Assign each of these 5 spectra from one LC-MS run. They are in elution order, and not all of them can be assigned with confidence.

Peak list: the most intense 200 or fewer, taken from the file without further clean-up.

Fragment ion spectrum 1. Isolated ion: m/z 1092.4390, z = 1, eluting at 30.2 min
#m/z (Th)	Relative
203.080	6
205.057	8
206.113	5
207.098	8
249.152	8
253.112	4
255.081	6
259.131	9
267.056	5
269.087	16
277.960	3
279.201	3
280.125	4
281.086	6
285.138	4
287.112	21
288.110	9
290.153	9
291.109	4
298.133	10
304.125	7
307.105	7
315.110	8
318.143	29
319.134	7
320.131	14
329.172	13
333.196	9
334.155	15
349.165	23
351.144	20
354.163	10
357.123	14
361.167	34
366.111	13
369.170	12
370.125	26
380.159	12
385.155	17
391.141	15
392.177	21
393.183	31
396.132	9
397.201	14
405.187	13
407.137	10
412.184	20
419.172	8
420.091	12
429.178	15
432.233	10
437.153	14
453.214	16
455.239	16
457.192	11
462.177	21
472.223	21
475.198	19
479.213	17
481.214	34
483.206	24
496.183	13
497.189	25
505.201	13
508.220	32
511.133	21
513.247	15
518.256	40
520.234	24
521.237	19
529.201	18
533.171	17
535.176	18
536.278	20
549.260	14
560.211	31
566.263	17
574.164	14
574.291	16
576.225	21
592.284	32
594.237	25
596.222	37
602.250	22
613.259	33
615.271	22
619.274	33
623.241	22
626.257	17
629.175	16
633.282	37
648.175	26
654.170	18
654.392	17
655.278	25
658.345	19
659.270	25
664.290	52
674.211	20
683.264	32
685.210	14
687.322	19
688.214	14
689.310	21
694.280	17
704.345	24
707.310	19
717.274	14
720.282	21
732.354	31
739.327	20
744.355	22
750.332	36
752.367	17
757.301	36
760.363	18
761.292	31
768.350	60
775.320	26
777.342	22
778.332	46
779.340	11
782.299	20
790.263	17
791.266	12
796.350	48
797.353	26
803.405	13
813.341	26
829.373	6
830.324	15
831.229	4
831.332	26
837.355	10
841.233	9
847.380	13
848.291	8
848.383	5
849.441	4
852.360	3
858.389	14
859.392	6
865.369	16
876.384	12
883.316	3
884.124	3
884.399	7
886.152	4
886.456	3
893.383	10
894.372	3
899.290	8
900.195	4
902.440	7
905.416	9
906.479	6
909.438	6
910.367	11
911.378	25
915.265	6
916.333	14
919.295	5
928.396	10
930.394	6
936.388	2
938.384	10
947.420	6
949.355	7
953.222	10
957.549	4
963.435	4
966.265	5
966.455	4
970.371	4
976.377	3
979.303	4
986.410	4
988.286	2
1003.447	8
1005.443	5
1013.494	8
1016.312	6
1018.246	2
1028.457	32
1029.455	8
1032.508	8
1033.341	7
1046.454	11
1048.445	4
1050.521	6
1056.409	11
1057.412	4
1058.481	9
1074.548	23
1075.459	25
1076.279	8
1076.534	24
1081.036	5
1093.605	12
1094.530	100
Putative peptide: GM[+15.9949]IYDSLDY [good, 95%]
Explained intensity: 22%
Bonds covered: 7 of 8
Ions assigned:
b2: 205.057
a3: 290.153
b3: 318.143
y3-H2O: 392.177
a4: 453.214
y4-H2O: 479.213
b4: 481.214
y5-H2O: 594.237
b5: 596.222
b6-CH4SO: 619.274
a6: 655.278
b6: 683.264
b7-CH4SO: 732.354
y6-H2O: 757.301
a7: 768.350
y6: 775.320
b7-H2O: 778.332
b7-H2O+i: 779.340
b7: 796.350
b7+i: 797.353
b8-CH4SO: 847.380
b8-CH4SO+i: 848.383
b8-H2O: 893.383
b8-H2O+i: 894.372
b8: 911.378
precursor-CH4SO: 1028.457
precursor-CH4SO+i: 1029.455
precursor-NH3: 1075.459

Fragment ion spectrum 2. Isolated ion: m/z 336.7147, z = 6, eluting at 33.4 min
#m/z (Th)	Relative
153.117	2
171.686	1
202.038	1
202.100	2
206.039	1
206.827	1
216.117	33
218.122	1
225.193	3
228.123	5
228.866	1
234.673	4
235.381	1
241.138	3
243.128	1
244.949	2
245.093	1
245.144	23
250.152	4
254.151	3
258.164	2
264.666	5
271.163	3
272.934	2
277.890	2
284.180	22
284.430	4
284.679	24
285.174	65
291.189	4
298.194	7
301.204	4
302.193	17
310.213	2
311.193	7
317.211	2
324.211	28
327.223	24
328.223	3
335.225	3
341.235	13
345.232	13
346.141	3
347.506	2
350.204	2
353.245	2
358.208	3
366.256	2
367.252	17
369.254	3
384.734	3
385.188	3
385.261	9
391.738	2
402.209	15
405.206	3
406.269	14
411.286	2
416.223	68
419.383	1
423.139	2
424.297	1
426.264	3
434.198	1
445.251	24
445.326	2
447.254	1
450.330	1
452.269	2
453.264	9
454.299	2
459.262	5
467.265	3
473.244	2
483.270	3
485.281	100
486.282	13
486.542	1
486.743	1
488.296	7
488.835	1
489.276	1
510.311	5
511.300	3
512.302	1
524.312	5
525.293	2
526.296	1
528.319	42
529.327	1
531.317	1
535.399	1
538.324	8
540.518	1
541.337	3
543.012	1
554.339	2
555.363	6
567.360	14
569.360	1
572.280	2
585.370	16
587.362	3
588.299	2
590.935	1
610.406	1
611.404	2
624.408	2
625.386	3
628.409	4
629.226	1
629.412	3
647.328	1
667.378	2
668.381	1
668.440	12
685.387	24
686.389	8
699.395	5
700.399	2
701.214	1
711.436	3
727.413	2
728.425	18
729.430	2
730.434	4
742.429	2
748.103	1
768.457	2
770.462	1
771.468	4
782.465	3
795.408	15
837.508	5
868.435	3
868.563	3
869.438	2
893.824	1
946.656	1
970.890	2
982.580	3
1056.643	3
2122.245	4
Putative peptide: unassigned

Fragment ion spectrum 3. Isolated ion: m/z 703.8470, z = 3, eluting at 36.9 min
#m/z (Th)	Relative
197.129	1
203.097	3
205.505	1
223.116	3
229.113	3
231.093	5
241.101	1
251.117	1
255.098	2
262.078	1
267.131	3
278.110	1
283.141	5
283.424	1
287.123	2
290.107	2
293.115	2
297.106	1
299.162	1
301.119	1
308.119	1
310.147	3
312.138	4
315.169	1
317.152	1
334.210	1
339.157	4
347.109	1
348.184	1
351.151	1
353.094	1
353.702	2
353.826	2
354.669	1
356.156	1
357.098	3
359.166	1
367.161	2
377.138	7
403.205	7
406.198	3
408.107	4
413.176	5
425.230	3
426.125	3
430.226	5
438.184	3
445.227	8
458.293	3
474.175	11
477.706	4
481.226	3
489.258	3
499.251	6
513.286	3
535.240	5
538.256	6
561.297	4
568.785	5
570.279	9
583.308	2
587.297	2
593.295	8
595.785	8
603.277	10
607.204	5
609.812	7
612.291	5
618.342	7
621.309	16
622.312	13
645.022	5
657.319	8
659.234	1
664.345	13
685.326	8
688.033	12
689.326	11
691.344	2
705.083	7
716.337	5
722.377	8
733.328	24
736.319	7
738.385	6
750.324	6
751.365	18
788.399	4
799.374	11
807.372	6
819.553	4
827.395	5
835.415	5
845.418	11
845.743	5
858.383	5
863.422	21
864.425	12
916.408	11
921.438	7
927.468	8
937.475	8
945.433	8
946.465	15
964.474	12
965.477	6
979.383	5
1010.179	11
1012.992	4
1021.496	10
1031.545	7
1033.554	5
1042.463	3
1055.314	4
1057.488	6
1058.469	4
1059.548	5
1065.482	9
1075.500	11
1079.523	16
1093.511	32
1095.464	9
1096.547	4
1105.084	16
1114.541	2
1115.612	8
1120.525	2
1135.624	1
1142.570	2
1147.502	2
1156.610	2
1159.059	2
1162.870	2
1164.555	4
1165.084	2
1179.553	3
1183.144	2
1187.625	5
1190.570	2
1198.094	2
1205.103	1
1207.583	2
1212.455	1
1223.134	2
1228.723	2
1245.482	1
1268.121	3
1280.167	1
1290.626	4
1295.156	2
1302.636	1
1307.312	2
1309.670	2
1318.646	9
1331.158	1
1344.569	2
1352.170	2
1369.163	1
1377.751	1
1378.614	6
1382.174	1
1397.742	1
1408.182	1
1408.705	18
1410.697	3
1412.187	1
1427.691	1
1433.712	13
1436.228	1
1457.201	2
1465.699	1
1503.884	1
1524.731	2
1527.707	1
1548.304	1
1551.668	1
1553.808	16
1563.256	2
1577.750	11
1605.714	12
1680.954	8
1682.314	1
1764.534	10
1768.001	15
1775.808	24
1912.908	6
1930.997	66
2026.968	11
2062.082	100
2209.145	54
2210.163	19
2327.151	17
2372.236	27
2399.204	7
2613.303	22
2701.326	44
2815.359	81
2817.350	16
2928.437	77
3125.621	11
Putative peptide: unassigned

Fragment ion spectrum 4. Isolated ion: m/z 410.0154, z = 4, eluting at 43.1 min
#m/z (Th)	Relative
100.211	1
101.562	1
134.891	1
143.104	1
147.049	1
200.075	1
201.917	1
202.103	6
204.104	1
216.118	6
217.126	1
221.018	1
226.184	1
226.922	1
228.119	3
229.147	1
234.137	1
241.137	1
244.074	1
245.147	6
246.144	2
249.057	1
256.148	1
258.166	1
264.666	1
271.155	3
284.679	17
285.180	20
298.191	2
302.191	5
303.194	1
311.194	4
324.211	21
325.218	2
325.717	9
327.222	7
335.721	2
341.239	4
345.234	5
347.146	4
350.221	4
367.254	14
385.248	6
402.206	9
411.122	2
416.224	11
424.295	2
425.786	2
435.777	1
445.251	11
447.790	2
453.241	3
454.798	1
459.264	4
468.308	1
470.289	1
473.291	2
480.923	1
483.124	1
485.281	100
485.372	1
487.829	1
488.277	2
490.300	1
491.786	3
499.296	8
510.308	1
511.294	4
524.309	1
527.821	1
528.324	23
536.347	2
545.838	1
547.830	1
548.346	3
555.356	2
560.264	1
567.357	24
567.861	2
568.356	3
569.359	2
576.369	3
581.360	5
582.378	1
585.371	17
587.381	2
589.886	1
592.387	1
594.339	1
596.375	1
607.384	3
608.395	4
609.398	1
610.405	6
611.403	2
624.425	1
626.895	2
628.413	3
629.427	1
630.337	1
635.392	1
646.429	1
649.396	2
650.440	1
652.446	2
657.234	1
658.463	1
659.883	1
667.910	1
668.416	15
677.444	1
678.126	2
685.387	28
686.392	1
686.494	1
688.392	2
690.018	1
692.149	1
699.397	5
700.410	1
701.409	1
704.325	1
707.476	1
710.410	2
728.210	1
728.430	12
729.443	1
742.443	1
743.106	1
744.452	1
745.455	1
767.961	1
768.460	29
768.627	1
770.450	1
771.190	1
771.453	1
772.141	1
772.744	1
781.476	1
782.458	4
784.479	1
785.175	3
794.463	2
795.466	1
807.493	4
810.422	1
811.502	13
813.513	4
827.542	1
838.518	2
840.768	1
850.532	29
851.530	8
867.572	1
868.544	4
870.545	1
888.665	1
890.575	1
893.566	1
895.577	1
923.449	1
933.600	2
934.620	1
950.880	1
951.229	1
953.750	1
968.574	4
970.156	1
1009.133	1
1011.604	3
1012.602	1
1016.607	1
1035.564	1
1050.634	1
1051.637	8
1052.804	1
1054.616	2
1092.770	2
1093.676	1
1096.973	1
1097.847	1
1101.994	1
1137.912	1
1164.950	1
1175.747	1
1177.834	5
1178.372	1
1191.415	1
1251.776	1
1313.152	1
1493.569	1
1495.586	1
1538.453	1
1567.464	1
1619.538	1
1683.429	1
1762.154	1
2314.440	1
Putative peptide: no reliable match

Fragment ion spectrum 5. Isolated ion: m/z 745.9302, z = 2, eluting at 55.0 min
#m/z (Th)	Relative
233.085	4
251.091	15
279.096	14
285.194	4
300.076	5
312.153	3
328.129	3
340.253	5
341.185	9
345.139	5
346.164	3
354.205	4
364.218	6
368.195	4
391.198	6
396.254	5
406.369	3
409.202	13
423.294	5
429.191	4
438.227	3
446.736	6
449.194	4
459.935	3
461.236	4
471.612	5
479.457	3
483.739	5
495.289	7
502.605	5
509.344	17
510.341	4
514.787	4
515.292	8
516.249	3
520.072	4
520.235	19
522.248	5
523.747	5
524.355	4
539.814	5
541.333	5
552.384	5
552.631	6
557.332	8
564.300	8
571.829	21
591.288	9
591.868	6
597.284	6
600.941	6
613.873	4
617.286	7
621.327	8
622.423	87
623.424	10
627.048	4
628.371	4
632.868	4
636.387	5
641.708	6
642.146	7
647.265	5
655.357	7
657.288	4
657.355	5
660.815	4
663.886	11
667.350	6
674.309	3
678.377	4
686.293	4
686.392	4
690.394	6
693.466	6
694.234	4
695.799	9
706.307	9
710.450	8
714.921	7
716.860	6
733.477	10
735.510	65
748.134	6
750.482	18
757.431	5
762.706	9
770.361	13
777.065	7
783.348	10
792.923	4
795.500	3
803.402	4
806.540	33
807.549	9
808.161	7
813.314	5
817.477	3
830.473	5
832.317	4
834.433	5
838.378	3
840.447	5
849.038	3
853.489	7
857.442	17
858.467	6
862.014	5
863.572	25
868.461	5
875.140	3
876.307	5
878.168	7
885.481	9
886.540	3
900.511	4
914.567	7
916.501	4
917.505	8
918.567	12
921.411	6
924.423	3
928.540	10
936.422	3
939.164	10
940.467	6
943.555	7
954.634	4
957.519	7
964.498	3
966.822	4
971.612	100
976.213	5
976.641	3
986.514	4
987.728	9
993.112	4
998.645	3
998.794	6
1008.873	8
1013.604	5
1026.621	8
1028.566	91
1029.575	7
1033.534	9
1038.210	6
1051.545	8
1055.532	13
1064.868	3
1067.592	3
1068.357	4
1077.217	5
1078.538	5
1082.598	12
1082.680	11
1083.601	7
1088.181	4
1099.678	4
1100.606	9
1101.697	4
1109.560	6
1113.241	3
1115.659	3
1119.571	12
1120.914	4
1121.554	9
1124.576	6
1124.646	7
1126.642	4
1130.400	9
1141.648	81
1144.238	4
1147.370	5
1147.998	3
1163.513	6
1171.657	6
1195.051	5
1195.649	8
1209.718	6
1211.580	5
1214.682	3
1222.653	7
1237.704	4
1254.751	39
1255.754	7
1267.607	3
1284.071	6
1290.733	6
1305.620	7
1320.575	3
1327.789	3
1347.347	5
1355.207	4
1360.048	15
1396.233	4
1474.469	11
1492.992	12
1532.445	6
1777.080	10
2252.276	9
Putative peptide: DYLQPKLLGILAF [good, 95%]
Explained intensity: 30%
Bonds covered: 8 of 12
Ions assigned:
b2: 279.096
int QPK: 354.205
int PKLLG: 509.344
int PKLLG+i: 510.341
b9(2+): 514.787
b4: 520.235
b5: 617.286
int PKLLGI: 622.423
int PKLLGI+i: 623.424
a7: 830.473
b7-H2O: 840.447
b7: 858.467
y9: 971.612
b9: 1028.566
b9+i: 1029.575
y10: 1099.678
b10: 1141.648
b11-NH3: 1237.704
b11: 1254.751
b11+i: 1255.754

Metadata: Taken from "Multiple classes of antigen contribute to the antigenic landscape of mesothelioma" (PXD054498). This one is from Homo sapiens. A protease was not used on the sample before the peptides were measured. Spectra were acquired on Bruker Daltonics timsTOF series.